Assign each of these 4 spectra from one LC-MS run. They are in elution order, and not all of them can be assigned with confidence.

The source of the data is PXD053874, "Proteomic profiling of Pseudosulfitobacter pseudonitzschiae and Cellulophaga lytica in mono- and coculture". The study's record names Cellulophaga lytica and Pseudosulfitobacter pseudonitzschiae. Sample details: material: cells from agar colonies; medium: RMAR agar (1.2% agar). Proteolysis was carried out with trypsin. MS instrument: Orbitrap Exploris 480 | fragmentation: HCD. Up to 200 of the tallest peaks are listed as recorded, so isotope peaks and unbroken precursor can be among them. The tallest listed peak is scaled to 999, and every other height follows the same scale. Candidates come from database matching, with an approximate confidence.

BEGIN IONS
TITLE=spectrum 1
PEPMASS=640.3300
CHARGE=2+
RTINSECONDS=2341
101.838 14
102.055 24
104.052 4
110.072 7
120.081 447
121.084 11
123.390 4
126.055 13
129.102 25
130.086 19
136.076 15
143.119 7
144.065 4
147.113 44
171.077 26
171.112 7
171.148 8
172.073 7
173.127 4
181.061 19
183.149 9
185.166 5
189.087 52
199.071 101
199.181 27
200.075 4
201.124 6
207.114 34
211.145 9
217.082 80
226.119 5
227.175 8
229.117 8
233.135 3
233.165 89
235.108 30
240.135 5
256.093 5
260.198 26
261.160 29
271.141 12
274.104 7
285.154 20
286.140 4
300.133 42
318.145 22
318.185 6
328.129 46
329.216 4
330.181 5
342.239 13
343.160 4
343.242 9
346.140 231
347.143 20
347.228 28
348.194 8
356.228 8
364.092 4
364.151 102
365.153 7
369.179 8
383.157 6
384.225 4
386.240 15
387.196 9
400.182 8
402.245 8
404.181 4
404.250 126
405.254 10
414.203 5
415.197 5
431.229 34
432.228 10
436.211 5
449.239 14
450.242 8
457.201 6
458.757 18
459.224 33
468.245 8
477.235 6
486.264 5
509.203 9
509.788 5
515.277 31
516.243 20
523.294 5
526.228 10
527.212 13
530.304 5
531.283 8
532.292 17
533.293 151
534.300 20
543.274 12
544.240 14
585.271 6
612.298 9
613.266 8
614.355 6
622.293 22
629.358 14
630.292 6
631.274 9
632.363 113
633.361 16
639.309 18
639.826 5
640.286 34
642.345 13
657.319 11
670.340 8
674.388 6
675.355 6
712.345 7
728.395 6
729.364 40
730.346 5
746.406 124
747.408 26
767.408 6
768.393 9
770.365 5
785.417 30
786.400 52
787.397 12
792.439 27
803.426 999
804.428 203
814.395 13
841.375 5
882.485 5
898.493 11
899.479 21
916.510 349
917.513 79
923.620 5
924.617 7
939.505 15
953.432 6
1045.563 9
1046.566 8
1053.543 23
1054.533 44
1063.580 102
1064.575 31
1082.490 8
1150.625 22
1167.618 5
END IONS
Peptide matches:
#1 ESFLGNVEGSLK - very strong, 99%
Peaks accounted for:
803.426  y8+
120.081  immonium F
916.510  y9+
346.140  b3-H2O+
804.428  y8+ iso1
533.293  y5+
404.250  y4+
746.406  y7+
632.363  y6+
1063.580  y10+
364.151  b3+
199.071  b2-H2O+
233.165  int FL-CO
217.082  b2+
917.513  y9+ iso1
786.400  y8-NH3+
189.087  a2+
147.113  y1+
729.364  b7-H2O+
207.114  int SF-CO
459.224  b4-H2O+
515.277  y5-H2O+
1064.575  y10+ iso1
235.108  int SF
785.417  y8-H2O+
261.160  int FL
347.228  y3+
747.408  y7+ iso1
260.198  y2+
129.102  y1-H2O+
102.055  a1+
899.479  y9-NH3+
347.143  b3-H2O+ iso1
285.154  int LGN
516.243  b5-H2O+
534.300  y5+ iso1
130.086  y1-NH3+
458.757  y9++
532.292  y10++
633.361  y6+ iso1
386.240  y4-H2O+
449.239  a4+
787.397  y8-NH3+ iso1
271.141  int GNV
121.084  immonium F iso1
898.493  y9-H2O+
432.228  int FLGN
405.254  y4+ iso1
1045.563  y10-H2O+
631.274  b6-NH3+
1046.566  y10-H2O+ iso1
400.182  int GNVE
348.194  int SFL
450.242  a4+ iso1
229.117  int VE
172.073  int GN
143.119  int LG-CO
274.104  int EGS
365.153  b3+ iso1
171.112  int LG
201.124  int SL
728.395  y7-H2O+
630.292  b6-H2O+
614.355  y6-H2O+
477.235  b4+
730.346  b7-NH3+
256.093  int EGS-H2O
523.294  y10-H2O++
330.181  int SFL-H2O
200.075  b2-H2O+ iso1
384.225  int LGNV
343.160  int NVE
286.140  int VEG
173.127  int SL-CO
329.216  y3-H2O+

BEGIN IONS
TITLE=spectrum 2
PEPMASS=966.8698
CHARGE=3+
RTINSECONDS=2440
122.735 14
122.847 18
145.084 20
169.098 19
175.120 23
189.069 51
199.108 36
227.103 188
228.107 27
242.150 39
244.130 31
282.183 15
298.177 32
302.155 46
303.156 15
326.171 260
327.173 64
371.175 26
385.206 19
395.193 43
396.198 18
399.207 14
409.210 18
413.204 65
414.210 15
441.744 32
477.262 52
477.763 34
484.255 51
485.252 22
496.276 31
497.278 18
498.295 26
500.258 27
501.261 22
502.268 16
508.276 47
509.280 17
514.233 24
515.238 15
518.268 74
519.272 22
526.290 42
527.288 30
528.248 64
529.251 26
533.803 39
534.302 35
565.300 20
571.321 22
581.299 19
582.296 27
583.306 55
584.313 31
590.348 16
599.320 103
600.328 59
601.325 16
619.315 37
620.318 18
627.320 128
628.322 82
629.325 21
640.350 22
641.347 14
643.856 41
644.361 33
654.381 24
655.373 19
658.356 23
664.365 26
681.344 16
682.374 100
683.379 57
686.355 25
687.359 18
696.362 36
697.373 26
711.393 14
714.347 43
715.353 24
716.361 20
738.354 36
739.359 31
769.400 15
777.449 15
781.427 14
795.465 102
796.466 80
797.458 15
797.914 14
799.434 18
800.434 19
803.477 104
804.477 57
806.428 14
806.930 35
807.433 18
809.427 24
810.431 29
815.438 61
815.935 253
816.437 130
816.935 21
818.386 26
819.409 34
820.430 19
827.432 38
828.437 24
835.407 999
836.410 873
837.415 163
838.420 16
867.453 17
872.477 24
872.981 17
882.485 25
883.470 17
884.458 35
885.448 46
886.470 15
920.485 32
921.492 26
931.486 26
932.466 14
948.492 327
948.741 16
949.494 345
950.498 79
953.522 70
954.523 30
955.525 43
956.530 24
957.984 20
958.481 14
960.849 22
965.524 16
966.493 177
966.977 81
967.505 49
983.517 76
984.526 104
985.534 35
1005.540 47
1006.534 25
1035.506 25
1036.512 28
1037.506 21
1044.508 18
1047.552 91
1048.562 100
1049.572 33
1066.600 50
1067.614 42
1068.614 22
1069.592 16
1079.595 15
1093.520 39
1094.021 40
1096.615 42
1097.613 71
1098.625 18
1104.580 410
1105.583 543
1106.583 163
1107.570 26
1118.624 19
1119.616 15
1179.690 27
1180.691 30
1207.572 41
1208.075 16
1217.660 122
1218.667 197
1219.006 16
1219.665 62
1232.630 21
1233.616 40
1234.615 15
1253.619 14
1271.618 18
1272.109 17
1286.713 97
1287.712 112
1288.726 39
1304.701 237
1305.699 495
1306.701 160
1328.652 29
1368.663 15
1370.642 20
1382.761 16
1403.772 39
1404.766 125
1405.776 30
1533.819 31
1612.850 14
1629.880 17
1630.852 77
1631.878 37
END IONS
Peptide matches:
#1 RIQAGENIALISDAGTPAISDPGFLLTR selected as M+2 - moderate, 70%
#2 anything else - very weak, 30%
Peaks accounted for:
1305.699  y26-NH3++
815.935  y16++
816.437  y16++ iso1
1287.712  y12+ iso1
803.477  y7+
682.374  b13-H2O++
1286.713  y12+
1047.552  b21++
1630.852  y16+
953.522  b9+
413.204  int ISDP
804.477  y7+ iso1
477.262  b9++
1066.600  b10+
1005.540  y9+
955.525  b9+ iso2
643.856  y12++
533.803  b10++
1288.726  y12+ iso2
534.302  b10++ iso1
806.930  y16-H2O++
477.763  b9++ iso1
644.361  y12++ iso1
441.744  b8++
954.523  b9+ iso1
1180.691  b11+ iso1
1179.690  b11+
882.485  b8+
956.530  b9+ iso3
175.120  y1+
816.935  y16++ iso2
1118.624  y10+
581.299  int PAISDP
385.206  b7++
807.433  y16-H2O++ iso1
590.348  b11++
769.400  b7+
282.183  int PAI
414.210  int ISDP iso1
1612.850  y16-H2O+

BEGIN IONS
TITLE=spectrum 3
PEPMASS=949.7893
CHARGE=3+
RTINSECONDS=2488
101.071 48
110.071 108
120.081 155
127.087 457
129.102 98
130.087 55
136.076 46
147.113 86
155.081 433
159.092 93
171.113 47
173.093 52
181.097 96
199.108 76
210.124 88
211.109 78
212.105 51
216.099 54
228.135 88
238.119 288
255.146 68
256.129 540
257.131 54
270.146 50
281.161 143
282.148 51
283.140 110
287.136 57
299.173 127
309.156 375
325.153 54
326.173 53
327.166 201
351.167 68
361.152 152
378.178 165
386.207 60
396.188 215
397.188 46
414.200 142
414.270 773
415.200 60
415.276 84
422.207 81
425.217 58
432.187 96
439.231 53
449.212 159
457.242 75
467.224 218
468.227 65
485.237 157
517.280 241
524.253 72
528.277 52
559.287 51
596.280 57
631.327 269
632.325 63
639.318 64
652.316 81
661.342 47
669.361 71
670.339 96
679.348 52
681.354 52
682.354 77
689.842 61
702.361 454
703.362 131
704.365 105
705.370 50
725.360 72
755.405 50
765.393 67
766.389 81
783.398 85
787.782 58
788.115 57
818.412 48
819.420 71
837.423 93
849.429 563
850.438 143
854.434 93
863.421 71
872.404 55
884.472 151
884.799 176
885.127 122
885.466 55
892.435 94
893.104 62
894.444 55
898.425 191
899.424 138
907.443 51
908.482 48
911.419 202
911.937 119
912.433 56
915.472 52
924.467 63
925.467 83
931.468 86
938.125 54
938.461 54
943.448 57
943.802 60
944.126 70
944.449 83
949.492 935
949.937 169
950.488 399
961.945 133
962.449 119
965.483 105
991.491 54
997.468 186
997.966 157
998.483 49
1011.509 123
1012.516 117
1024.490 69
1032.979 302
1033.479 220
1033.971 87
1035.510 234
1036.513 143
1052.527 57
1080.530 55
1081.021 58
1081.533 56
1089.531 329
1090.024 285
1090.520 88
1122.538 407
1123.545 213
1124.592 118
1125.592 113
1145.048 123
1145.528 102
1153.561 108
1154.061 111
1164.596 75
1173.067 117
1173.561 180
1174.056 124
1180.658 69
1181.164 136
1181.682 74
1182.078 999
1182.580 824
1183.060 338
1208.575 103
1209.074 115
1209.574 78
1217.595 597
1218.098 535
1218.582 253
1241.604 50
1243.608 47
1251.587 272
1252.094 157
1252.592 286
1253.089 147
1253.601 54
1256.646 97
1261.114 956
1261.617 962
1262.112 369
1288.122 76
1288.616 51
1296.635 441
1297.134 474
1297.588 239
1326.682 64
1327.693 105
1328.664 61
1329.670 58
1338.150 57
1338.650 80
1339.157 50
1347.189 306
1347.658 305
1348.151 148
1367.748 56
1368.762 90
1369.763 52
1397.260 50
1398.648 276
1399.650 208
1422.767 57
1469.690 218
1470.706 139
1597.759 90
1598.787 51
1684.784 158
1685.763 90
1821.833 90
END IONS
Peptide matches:
#1 GPTASAGQLAATHSQAFESWFANCPGLK - strong, 90%
Peaks accounted for:
1182.078  y22++
1261.617  y24++ iso1
1261.114  y24++
1182.580  y22++ iso1
414.270  y4+
1217.595  y23++
849.429  y8+
256.129  b3+
1218.098  y23++ iso1
1297.134  y25++ iso1
127.087  a2+
702.361  y7+
1296.635  y25++
155.081  b2+
1122.538  y10+
309.156  b4-H2O+
1262.112  y24++ iso2
1089.531  y20++
1032.979  y19++
238.119  b3-H2O+
1252.592  y24-NH3++
1090.024  y20++ iso1
1398.648  y12+
1251.587  y11+
631.327  y6+
517.280  y5+
1035.510  y9+
1033.479  y19++ iso1
1469.690  y13+
467.224  b6-H2O+
396.188  b5-H2O+
1123.545  y10+ iso1
1399.650  y12+ iso1
911.419  y16++
327.166  b4+
898.425  b19-NH3++
997.468  y18++
1173.561  y22-H2O++ iso1
1684.784  y15+
485.237  b6+
997.966  y18++ iso1
120.081  immonium F
1253.089  y24-NH3++ iso1
1036.513  y9+ iso1
850.438  y8+ iso1
414.200  b5+
961.945  y17++
703.362  y7+ iso1
299.173  a4+
1174.056  y22-H2O++ iso2
1145.048  y21-NH3++
962.449  y17++ iso1
1173.067  y22-H2O++
1209.074  y23-H2O++ iso1
1154.061  y21++ iso1
1153.561  y21++
110.071  immonium H
704.365  y7+ iso2
1208.575  y23-H2O++
129.102  y1-H2O+
181.097  int PT-H2O
159.092  immonium W
837.423  b10-NH3+
854.434  b10+
1821.833  y16+
1597.759  y14+
228.135  a3+
1090.520  y20++ iso2
147.113  y1+
783.398  b9+
415.276  y4+ iso1
925.467  b11+
652.316  b8-H2O+
766.389  b9-NH3+
1338.650  y26-H2O++ iso1
1209.574  y23-H2O++ iso2
1288.122  y25-NH3++
199.108  int PT
457.242  a6+
524.253  b7-H2O+
725.360  b16++
863.421  b18++
1024.490  y19-NH3++
765.393  b9-H2O+
468.227  b6-H2O+ iso1
632.325  y6+ iso1
689.842  b15++
386.207  a5+
943.802  precursor-H2O+++
415.200  b5+ iso1
425.217  y8++
287.136  int SQA
1338.150  y26-H2O++
130.087  y1-NH3+
1080.530  y20-H2O++
257.131  b3+ iso1
216.099  int SQ
1253.601  y24-NH3++ iso2
173.093  int TA
1288.616  y25-NH3++ iso1
705.370  y7+ iso3
1339.157  y26-H2O++ iso2
270.146  int PTA
755.405  a9+
101.071  immonium Q
171.113  int GL
397.188  b5-H2O+ iso1

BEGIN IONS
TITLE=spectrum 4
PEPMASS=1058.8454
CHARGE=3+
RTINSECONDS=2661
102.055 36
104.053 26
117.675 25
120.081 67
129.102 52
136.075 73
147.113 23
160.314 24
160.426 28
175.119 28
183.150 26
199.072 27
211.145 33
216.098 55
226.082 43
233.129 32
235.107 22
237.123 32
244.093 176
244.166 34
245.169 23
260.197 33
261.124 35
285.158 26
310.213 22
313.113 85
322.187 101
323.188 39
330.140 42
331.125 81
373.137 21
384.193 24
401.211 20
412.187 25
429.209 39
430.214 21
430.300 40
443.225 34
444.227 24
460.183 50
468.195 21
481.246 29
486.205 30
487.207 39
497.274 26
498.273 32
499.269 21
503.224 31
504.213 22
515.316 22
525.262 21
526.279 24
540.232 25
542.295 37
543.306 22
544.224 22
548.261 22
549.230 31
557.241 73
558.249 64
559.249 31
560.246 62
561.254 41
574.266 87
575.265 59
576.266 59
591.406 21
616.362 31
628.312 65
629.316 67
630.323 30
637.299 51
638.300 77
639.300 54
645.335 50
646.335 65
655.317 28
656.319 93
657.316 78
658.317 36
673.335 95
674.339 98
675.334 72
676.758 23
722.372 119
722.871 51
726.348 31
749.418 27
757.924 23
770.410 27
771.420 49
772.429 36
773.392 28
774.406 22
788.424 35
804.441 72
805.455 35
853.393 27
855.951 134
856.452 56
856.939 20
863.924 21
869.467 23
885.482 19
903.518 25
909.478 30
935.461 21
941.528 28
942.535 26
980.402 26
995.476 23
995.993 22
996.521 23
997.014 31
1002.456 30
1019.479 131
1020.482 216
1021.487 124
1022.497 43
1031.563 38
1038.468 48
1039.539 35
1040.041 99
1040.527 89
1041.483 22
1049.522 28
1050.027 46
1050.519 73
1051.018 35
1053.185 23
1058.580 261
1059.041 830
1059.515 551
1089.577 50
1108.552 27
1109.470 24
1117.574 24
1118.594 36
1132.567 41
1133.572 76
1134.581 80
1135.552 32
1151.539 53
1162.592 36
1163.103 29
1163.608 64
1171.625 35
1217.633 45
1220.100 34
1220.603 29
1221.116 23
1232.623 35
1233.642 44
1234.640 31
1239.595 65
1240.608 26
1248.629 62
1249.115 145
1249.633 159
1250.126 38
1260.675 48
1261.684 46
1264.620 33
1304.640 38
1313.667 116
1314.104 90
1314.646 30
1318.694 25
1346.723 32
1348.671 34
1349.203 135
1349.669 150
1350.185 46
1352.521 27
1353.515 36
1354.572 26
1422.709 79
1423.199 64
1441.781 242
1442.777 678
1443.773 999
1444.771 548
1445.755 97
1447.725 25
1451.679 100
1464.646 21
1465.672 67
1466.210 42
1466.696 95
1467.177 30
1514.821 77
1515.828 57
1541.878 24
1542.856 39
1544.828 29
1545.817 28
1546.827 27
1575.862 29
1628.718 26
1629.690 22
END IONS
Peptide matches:
#1 NESFAEGDFVSGMLDWKTQQVSTGEGLLK selected as M+1 - strong, 90%
Peaks accounted for:
244.093  b2+
1040.041  y19++ iso1
313.113  b3-H2O+
331.125  b3+
804.441  y8+
120.081  immonium F
1239.595  y23-H2O++
1163.608  y21++ iso2
1248.629  y23++
216.098  a2+
129.102  y1-H2O+
460.183  b4-H2O+
1260.675  y12+
1261.684  y12+ iso1
226.082  b2-H2O+
430.300  y4+
1031.563  y10+
1304.640  y24-NH3++
102.055  immonium E
1353.515  b13-H2O+
1162.592  y21++
1039.539  y19++
1348.671  y25++
1220.100  y22++
260.197  y2+
549.230  b5+
616.362  y6+
1163.103  y21++ iso1
1220.603  y22++ iso1
104.053  immonium M
903.518  y9+
147.113  y1+